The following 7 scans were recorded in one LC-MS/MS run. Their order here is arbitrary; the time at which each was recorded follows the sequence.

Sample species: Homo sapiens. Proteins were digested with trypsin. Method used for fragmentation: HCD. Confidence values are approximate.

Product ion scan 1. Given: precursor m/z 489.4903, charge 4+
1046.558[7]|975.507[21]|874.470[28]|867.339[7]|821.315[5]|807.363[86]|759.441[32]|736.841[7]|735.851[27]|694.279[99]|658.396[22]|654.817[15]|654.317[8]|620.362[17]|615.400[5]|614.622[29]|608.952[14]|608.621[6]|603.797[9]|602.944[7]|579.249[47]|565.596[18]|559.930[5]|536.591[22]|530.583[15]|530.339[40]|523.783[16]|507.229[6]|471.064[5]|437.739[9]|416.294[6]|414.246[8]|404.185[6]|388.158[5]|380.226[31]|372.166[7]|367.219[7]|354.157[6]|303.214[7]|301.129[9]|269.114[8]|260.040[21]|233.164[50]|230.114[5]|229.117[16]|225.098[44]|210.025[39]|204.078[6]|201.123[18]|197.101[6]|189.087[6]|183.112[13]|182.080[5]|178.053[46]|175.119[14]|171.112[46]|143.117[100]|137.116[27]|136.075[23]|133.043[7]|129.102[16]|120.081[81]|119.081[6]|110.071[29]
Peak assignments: 303.21 y2; 416.29 y3; 530.34 y4; 658.40 y5; 759.44 y6; 380.23 y6²⁺; 874.47 y7; 437.74 y7²⁺; 975.51 y8; 1046.56 y9; 523.78 y9²⁺; 603.80 y10²⁺; 654.32 y11²⁺; 735.85 y12²⁺; 536.59 y13³⁺; 565.60 y14³⁺; 614.62 y15³⁺; 129.10 y1-H2O; 233.16 a2; 354.16 int(FSH-H2O); 372.17 int(FSH); 388.16 int(SHY); 110.07 imm(H); 120.08 imm(F); 133.04 imm(C(cam)); 136.08 imm(Y)
What it could be:
* LFSHYTC[Carbamidomethyl]ATDTQNIRK: 0.99
RT (min): 33.2

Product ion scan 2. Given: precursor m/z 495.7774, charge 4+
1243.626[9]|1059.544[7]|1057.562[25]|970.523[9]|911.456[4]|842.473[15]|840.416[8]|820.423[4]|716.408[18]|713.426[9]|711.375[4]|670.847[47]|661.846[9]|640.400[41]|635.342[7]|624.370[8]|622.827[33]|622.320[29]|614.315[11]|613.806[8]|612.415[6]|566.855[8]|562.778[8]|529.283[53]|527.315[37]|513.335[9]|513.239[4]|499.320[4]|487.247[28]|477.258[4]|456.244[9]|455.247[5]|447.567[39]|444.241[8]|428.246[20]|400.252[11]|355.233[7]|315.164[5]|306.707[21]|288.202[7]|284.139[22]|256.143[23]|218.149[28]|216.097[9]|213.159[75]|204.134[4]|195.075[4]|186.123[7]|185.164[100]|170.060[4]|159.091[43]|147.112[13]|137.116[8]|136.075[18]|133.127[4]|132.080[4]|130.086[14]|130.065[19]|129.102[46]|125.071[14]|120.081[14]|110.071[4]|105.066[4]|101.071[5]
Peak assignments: 147.11 y1; 218.15 y2; 444.24 y4; 713.43 y6; 842.47 y7; 970.52 y8; 1057.56 y9; 529.28 y9²⁺; 1243.63 y10; 622.32 y10²⁺; 670.85 y11²⁺; 447.57 y11³⁺; 820.42 y14²⁺; 213.16 b2; 527.32 b5; 640.40 b6; 129.10 y1-H2O; 130.09 y1-NH3; 477.26 y8-NH3²⁺; 613.81 y10-NH3²⁺; 661.85 y11-H2O²⁺; 185.16 a2; 499.32 a5; 186.12 int(KG); 216.10 int(SQ); 256.14 int(PW-CO); 284.14 int(PW); 315.16 int(KGE); 428.25 int(LKGE); 101.07 imm(Q); 159.09 imm(W); 622.83 y10²⁺ M+1
What it could be:
* VLKGEIPWSQELRPEAK: 0.99
RT (min): 54.0

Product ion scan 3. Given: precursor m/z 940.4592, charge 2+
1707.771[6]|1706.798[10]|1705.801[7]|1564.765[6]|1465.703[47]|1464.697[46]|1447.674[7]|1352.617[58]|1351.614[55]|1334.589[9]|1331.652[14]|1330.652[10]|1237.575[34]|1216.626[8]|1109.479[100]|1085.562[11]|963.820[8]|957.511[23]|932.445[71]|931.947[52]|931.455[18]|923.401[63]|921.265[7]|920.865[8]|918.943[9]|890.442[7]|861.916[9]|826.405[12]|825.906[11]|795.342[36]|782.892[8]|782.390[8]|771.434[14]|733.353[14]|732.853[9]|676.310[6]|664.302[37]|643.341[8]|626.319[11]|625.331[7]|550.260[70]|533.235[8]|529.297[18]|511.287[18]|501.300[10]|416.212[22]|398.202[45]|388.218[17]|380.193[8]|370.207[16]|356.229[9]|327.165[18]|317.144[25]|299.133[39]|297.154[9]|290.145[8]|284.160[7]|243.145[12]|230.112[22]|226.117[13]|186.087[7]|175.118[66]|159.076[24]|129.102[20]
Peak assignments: 175.12 y1; 290.15 y2; 550.26 y4; 664.30 y5; 795.34 y6; 923.40 y7; 1109.48 y8; 1237.58 y9; 1351.61 y10; 676.31 y10²⁺; 1464.70 y11; 732.85 y11²⁺; 782.39 y12²⁺; 825.91 y13²⁺; 159.08 b2; 230.11 b3; 317.14 b4; 416.21 b5; 529.30 b6; 643.34 b7; 771.43 b8; 957.51 b9; 1085.56 b10; 1330.65 b12; 1705.80 b15; 533.24 y4-NH3; 1334.59 y10-NH3; 1447.67 y11-NH3; 299.13 b4-H2O; 398.20 b5-H2O; 511.29 b6-H2O; 625.33 b7-H2O; 388.22 a5; 501.30 a6; 931.46 precursor-H2O²⁺; 931.95 precursor-NH3²⁺; 243.15 int(NK); 356.23 int(LNK); 733.35 y11²⁺ M+1; 782.89 y12²⁺ M+1; 826.41 y13²⁺ M+1; 932.45 precursor-NH3²⁺ M+1; 1331.65 b12 M+1; 1352.62 y10 M+1; 1465.70 y11 M+1; 1706.80 b15 M+1
What it could be:
* TGASVLNKWQMNPYDR: 0.99
RT (min): 55.7

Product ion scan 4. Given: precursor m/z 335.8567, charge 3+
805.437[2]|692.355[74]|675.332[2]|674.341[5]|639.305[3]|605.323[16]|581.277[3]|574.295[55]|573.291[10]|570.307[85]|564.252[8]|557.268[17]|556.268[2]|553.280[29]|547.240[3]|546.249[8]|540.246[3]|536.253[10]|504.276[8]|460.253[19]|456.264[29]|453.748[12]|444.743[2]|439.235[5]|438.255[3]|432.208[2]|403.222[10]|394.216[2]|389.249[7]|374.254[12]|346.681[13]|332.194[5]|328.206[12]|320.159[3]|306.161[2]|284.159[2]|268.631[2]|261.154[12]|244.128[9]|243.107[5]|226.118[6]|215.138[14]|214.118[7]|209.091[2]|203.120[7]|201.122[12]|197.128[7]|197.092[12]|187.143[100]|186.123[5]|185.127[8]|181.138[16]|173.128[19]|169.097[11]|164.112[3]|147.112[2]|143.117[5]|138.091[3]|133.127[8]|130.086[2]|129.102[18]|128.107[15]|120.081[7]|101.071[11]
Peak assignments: 147.11 y1; 261.15 y2; 389.25 y3; 504.28 y4; 605.32 y5; 692.36 y6; 346.68 y6²⁺; 805.44 y7; 403.22 y7²⁺; 453.75 y8²⁺; 201.12 b2; 129.10 y1-H2O; 130.09 y1-NH3; 244.13 y2-NH3; 674.34 y6-H2O; 675.33 y6-NH3; 394.22 y7-H2O²⁺; 444.74 y8-H2O²⁺; 173.13 a2; 432.21 int(STDK)
What it could be:
* VTLSTDKNK: 0.99
RT (min): 13.7

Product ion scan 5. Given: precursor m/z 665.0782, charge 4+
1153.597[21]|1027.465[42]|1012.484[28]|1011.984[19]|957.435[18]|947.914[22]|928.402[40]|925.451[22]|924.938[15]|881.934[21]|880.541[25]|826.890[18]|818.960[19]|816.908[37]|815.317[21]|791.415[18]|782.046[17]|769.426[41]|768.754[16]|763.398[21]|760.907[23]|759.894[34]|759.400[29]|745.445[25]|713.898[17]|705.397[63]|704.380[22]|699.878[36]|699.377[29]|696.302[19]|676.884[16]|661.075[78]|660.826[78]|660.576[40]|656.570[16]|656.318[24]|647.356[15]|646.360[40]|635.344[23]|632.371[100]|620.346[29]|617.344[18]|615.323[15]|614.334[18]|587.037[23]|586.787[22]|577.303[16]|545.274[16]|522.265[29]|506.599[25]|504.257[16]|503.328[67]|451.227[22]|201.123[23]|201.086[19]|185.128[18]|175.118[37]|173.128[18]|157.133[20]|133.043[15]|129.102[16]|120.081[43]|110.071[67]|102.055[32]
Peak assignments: 175.12 y1; 503.33 y4; 632.37 y5; 1153.60 y9; 577.30 y9²⁺; 759.40 y13²⁺; 506.60 y13³⁺; 816.91 y14²⁺; 924.94 y16²⁺; 1011.98 y18²⁺; 782.05 y21³⁺; 586.79 y21⁴⁺; 201.09 b2; 451.23 b4; 522.27 b5; 635.34 b6; 696.30 b14²⁺; 504.26 b5-H2O; 617.34 b6-H2O; 947.91 b18-H2O²⁺; 102.06 a1; 660.58 precursor-H2O⁴⁺; 660.83 precursor-NH3⁴⁺; 157.13 int(AI-CO); 173.13 int(LS-CO); 185.13 int(AI); 201.12 int(LS); 110.07 imm(H); 120.08 imm(F); 133.04 imm(C(cam)); 587.04 y21⁴⁺ M+1; 661.08 precursor-NH3⁴⁺ M+1; 1012.48 y18²⁺ M+1
What it could be:
* EAIHALSSSEDGGHIFC[Carbamidomethyl]TLESLKR: 0.99
RT (min): 65.0

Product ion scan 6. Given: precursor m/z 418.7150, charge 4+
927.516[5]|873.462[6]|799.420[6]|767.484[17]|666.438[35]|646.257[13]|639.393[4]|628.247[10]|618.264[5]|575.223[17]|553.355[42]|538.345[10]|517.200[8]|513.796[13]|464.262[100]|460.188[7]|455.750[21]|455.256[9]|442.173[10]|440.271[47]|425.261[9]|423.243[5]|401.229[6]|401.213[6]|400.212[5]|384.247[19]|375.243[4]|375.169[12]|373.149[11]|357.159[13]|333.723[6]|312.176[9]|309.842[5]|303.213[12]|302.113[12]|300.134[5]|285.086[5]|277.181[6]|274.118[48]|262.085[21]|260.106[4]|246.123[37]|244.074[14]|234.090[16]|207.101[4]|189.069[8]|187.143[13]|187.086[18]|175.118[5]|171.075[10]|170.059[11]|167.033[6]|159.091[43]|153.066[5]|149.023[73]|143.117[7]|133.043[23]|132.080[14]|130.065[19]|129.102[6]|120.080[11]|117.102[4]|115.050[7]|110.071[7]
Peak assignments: 303.21 y2; 440.27 y3; 553.36 y4; 277.18 y4²⁺; 666.44 y5; 333.72 y5²⁺; 767.48 y6; 384.25 y6²⁺; 927.52 y7; 464.26 y7²⁺; 309.84 y7³⁺; 513.80 y8²⁺; 274.12 b2; 575.22 b4; 646.26 b5; 129.10 y1-H2O; 423.24 y3-NH3; 375.24 y6-H2O²⁺; 455.26 y7-H2O²⁺; 455.75 y7-NH3²⁺; 628.25 b5-H2O; 246.12 a2; 618.26 a5; 234.09 int(C[Carbamidomethyl]T-CO); 244.07 int(C[Carbamidomethyl]T-H2O); 260.11 int(VC[Carbamidomethyl]); 262.09 int(C[Carbamidomethyl]T); 302.11 int(WD); 357.16 int(C[Carbamidomethyl]TL-H2O); 373.15 int(WDA); 375.17 int(C[Carbamidomethyl]TL); 110.07 imm(H); 133.04 imm(C(cam)); 159.09 imm(W)
What it could be:
* SWWDAVC[Carbamidomethyl]TLIHRK: 0.99
RT (min): 84.4

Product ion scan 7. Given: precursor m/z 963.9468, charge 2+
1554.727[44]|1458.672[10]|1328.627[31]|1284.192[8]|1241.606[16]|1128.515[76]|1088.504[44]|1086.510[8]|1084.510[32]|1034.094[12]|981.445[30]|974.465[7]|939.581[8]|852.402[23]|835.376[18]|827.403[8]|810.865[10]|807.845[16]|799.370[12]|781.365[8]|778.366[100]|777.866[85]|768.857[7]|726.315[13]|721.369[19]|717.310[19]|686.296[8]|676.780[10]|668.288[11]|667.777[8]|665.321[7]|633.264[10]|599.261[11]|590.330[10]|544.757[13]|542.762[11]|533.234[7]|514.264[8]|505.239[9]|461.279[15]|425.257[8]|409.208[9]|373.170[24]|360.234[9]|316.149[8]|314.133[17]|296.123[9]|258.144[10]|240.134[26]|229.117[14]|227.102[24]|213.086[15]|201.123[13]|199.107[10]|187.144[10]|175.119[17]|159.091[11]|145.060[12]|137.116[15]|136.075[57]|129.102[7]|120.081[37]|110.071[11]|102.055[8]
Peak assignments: 175.12 y1; 360.23 y3; 461.28 y4; 590.33 y5; 721.37 y6; 852.40 y7; 981.45 y8; 1128.52 y9; 1241.61 y10; 1328.63 y11; 1554.73 y13; 777.87 y13²⁺; 835.38 y14²⁺; 145.06 b2; 258.14 b3; 373.17 b4; 599.26 b6; 686.30 b7; 799.37 b8; 768.86 y13-H2O²⁺; 240.13 b3-H2O; 668.29 b7-H2O; 781.37 b8-H2O; 199.11 int(PE-CO); 201.12 int(SL); 213.09 int(DP); 227.10 int(PE); 229.12 int(LD); 296.12 int(PES-H2O); 314.13 int(PES); 316.15 int(SLD); 102.06 imm(E); 120.08 imm(F); 778.37 y13²⁺ M+1
What it could be:
* GSLDPESIFEMMETGKR: 0.99
RT (min): 87.9